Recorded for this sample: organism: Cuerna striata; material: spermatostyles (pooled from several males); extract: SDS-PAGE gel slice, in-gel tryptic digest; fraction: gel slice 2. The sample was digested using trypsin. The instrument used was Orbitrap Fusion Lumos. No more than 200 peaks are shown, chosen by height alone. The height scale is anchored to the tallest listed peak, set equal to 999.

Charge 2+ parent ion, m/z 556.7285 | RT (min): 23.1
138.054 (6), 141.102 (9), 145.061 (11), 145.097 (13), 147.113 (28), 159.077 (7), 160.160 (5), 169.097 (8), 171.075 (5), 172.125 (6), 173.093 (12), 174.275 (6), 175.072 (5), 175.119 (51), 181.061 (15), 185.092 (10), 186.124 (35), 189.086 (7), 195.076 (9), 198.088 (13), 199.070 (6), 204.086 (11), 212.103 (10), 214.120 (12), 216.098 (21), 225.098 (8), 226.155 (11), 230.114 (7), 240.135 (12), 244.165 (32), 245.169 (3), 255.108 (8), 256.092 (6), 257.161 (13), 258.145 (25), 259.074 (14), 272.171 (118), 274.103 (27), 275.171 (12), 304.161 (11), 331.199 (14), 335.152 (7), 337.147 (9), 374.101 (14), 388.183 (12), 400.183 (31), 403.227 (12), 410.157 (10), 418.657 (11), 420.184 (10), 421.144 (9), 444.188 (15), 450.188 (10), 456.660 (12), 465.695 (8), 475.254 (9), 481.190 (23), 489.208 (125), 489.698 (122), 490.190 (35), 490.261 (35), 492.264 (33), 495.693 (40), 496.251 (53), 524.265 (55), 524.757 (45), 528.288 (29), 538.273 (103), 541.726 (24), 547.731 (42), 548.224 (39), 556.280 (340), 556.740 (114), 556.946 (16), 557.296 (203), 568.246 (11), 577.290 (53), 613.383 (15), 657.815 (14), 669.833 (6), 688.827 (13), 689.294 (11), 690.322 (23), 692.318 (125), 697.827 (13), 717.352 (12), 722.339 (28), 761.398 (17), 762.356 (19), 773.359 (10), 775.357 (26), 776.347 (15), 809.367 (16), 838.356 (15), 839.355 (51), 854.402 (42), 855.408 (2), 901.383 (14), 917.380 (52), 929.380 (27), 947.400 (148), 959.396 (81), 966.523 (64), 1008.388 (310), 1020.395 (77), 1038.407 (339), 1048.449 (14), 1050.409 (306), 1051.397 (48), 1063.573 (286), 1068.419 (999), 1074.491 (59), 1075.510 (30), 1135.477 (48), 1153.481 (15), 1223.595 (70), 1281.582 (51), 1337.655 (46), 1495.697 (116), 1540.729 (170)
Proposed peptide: SGEM(ox)DSSVER
Certainty: fairly confident, 90%
Modifications: oxidation on M4
Chemical formula: C41H69N13O21S
Calculated monoisotopic mass: 1111.4452 Da
Cleavages seen: 8 of 9
Observed mass: 1111.442 Da
Peptide ends: one end was not made by the enzyme
Fragment ions: 1008.388 is y9-NH3 | 692.318 is y6 | 577.290 is y5 | 839.355 is y7 | 175.119 is y1 | 490.261 is y4 | 274.103 is b3 | 775.357 is y7-CH4SO | 403.227 is y3 | 388.183 is y7-CH4SO²⁺ | 145.061 is b2 | 304.161 is y2 | 420.184 is y7²⁺ | 256.092 is b3-H2O